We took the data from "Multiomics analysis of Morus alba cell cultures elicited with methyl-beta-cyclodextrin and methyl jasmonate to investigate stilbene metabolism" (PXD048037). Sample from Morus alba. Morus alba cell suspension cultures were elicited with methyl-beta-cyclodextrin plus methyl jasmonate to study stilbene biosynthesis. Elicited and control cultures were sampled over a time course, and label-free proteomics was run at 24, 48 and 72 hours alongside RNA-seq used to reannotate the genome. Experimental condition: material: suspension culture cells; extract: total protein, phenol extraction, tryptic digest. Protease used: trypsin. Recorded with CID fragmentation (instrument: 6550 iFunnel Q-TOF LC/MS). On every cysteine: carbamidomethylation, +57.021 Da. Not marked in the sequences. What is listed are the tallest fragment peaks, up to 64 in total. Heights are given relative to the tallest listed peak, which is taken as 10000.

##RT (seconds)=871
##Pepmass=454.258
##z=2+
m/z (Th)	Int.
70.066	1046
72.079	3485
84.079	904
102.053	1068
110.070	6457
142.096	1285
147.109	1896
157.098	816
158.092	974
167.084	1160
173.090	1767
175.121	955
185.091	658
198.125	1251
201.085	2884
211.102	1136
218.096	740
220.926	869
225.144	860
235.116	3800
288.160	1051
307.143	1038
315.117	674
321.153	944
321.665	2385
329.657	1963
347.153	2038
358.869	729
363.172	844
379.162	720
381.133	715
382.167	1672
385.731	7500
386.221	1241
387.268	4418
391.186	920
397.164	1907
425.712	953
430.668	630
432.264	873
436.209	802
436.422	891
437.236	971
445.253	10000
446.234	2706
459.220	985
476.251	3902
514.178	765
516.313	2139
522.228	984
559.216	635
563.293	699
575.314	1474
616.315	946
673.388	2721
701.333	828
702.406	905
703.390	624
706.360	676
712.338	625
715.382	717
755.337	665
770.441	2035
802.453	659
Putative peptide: HPQISAVR, confident, 99%
Elemental formula: C39H66N14O11 | Calculated monoisotopic mass: 906.5035 Da
Peak labels: y1 = 175.121 | y4 = 432.264 | y6 = 673.388 | y7 = 770.441 | y7++ = 385.731 | b2 = 235.116 | b3 = 363.172 | b4 = 476.251 | b5 = 563.293 | y1-NH3 = 158.092 | b6-H2O = 616.315 | b7-H2O = 715.382 | parent-H2O++ = 445.253 | immonium P = 70.066 | immonium V = 72.079 | immonium H = 110.070